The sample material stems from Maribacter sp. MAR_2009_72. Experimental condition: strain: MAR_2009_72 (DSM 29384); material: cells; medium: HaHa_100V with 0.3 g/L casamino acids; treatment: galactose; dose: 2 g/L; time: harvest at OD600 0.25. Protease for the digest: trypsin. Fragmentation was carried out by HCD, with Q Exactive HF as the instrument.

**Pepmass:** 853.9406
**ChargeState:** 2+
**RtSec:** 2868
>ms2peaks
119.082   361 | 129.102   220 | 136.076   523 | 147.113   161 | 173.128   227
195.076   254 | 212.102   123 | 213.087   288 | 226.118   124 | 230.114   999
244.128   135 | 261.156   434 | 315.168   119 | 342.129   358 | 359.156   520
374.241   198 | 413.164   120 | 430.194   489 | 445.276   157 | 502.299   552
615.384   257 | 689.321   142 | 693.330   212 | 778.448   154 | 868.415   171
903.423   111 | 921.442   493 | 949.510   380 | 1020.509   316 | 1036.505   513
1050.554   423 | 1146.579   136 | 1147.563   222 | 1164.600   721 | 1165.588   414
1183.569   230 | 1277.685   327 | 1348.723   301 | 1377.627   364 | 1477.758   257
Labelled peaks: 147.11 y1 +K; 261.16 y2 +N; 374.24 y3 +I; 445.28 y4 +A; 502.30 y5 +G; 615.38 y6 +L; 778.45 y7 +Y; 949.51 y9 +GN; 1050.55 y10 +T; 1164.60 y11 +N; 1277.69 y12 +L; 1348.72 y13 +A; 1477.76 y14 +E; 230.11 b2 +TQ; 359.16 b3 +E; 430.19 b4 +A; 129.10 y1-18; 244.13 y2-17; 212.10 b2-18; 213.09 b2-17; 342.13 b3-17; 413.16 b4-17; 136.08 imm(Y)
Sequence: TQEALNTGNYLGAINK
How sure: 99%
Modified residues: none; Elemental formula: C73H119N21O26; Monoisotopic mass: 1705.8635 Da; Order not fixed by the main ion series: T1-Q2, G8-N9